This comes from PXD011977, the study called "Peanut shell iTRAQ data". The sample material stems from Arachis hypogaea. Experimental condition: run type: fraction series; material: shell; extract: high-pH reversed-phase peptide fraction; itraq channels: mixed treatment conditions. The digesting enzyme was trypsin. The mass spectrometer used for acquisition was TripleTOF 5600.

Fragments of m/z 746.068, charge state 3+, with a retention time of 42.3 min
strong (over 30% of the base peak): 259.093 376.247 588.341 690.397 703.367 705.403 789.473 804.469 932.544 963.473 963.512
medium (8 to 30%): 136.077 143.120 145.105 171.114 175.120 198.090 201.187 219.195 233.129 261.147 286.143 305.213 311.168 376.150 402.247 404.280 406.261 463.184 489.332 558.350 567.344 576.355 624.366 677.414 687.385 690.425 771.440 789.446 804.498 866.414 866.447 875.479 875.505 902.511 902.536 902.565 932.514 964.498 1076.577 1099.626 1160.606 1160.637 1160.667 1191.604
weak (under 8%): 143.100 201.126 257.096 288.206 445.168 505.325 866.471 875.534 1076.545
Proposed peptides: {"(itraq8)-ALSEVAGIDLPYDSVGAVR": "confident"}
Matched intensity: 49%
Bonds covered: 15 of 18
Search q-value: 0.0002
Order not shown by the fragments: S14-V15, G16-V18
Annotated peaks:
m/z 963.473: y9
m/z 705.403: b4
m/z 588.341: y6
m/z 376.247: b1
m/z 932.544: b7
m/z 804.469: b5
m/z 703.367: y7
m/z 489.332: b2
m/z 875.505: b6
m/z 175.120: y1
m/z 376.150: internal-PYD
m/z 1160.637: b9
m/z 576.355: b3
m/z 866.447: y8
m/z 687.385: b4-H2O
m/z 558.350: b3-H2O
m/z 136.077: immonium Y
m/z 402.247: y4
m/z 1191.604: y11
m/z 305.213: intact tag
m/z 1076.577: y10